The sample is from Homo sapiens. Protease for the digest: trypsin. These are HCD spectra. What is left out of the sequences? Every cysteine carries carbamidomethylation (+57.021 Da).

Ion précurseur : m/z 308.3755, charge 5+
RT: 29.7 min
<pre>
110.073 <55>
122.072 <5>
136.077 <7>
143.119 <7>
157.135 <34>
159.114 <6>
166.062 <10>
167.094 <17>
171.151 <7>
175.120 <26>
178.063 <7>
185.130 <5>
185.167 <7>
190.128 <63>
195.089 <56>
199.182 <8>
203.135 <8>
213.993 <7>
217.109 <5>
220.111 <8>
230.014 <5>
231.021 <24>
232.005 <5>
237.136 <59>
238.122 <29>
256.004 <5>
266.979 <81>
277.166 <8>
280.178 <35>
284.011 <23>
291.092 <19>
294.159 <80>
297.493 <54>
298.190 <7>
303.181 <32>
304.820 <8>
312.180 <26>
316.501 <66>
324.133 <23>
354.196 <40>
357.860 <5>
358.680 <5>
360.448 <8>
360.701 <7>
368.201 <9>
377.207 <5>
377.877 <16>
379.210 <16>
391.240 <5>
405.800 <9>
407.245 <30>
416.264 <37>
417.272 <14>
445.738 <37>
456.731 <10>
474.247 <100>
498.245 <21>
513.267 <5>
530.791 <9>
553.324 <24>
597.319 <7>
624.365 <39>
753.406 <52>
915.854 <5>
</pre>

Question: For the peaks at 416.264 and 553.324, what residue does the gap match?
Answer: The distance between the peaks is 137.060, which fits the residue mass of histidine (H), 137.059.

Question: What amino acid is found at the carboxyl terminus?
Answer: Arginine, i.e. R.

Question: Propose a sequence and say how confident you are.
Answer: VHGLALGHEAHLQR
Probability: 0.99

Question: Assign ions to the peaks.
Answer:
ion	m/z
immonium H	110.073
internal LA-CO	157.135
internal HG-CO	167.094
y(1)	175.120
internal LA	185.130
internal HG	195.089
b(2)	237.136
y(4)++	277.166
b(3)	294.159
y(7)+++	297.493
y(2)	303.181
y(8)+++	316.501
internal GHE	324.133
y(9)+++	354.196
y(6)-H2O++	368.201
y(6)++	377.207
y(10)+++	377.877
internal HLQ	379.210
b(4)	407.245
y(3)	416.264
y(7)++	445.738
y(8)++	474.247
y(9)++	530.791
y(4)	553.324
y(5)	624.365
y(6)	753.406